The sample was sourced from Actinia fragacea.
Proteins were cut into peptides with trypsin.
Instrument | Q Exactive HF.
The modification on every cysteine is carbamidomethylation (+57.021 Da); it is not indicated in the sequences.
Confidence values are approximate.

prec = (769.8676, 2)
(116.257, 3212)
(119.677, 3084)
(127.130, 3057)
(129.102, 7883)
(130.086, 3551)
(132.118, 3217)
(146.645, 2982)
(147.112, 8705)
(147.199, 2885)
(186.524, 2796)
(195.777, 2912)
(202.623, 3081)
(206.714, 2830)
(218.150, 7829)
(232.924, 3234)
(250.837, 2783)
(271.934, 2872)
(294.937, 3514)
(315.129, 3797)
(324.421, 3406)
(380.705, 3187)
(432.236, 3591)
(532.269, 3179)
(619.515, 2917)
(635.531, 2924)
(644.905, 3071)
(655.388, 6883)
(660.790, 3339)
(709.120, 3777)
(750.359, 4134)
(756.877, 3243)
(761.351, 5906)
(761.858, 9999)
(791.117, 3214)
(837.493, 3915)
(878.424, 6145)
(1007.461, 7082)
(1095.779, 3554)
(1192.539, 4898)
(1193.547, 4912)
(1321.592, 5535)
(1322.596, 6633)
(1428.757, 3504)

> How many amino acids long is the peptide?
13 residues.

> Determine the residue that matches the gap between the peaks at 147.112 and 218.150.
Gap 71.038: alanine (A), residue mass 71.037.

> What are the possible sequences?
1. RFQNGFQEGQEAK - firm, 99%

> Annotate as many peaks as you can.
761.858 [p-17^2+ isotope], 147.112 [y1], 129.102 [y1-18], 218.150 [y2], 1007.461 [b8], 1322.596 [b11 isotope], 878.424 [b7], 761.351 [p-17^2+], 1321.592 [b11], 1193.547 [b10 isotope], 1192.539 [b10], 750.359 [b6], 315.129 [QEG internal], 432.236 [b3], 130.086 [y1-17], 532.269 [y5]

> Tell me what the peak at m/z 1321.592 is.
m/z 1321.592, ion b11, the first 11 residues (RFQNGFQEGQE), charge 1+.

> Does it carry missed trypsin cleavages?
The missed-cleavage count is 1, with no cut after R1.

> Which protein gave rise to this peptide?
Ribosomal protein L37 (LOC116297128, A0A6P8I926, Actinia tenebrosa), residues 73 to 85.

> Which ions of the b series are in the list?
b3, b6, b7, b8, b10 and b11.